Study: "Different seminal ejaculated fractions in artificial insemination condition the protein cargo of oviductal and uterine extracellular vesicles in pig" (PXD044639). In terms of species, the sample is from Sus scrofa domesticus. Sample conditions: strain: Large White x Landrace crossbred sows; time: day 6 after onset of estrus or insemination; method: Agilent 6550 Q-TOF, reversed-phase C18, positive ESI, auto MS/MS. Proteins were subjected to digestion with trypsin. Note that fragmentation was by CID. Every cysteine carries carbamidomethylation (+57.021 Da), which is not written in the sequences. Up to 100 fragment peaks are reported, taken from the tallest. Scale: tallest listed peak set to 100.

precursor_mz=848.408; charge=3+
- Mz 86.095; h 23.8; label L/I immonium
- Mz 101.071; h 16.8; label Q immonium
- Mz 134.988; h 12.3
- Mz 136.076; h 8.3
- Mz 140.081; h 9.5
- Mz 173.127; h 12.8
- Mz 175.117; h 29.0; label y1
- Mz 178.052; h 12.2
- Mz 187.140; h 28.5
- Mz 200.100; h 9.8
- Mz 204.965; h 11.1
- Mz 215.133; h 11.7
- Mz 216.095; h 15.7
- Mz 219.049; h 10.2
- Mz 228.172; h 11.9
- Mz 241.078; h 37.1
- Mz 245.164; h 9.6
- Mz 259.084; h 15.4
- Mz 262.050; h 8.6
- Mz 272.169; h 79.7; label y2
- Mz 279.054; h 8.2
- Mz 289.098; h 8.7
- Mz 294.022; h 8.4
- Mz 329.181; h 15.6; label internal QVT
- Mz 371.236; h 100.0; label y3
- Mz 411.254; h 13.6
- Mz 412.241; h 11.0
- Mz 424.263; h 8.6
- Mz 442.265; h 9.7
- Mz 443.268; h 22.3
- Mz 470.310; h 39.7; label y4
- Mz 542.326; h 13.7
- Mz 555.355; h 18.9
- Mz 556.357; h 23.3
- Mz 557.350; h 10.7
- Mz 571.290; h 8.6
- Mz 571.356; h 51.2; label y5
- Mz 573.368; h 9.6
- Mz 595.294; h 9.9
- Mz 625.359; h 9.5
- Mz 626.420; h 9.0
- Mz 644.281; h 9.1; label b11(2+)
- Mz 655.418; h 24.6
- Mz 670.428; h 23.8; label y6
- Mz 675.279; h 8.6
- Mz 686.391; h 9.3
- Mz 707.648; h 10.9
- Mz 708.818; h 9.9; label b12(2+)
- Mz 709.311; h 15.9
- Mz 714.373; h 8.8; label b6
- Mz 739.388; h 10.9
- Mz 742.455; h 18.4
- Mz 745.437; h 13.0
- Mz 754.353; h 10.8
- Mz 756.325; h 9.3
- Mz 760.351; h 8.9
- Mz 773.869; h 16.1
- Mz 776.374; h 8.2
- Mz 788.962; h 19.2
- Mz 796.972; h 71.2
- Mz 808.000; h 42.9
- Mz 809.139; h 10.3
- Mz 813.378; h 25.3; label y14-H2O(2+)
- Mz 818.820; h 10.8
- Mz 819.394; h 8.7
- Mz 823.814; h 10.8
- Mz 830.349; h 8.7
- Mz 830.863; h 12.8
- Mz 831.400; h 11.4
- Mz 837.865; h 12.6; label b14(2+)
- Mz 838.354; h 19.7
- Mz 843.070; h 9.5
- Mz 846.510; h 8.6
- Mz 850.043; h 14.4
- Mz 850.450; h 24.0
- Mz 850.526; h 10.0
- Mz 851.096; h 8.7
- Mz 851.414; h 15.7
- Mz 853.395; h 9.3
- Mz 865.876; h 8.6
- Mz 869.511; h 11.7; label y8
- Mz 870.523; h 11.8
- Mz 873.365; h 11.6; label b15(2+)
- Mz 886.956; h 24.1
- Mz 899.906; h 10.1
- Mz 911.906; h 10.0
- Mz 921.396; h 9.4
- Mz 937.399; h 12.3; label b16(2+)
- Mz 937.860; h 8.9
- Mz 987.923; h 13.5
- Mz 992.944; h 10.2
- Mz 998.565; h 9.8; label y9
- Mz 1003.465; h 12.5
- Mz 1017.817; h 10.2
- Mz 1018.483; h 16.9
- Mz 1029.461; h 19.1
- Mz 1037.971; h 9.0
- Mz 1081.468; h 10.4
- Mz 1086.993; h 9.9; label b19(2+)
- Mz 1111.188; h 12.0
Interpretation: LTDVERGEEEEEEEAQVTVVPR [99%]
Formula: C105H171N29O44
Calculated monoisotopic mass: 2542.2035 Da
Share of listed intensity explained: 31%
Bonds covered: 12 of 21
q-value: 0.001
Observed mass: 2542.202 Da
Order not fixed by the main ion series: L1-R6, G7-E11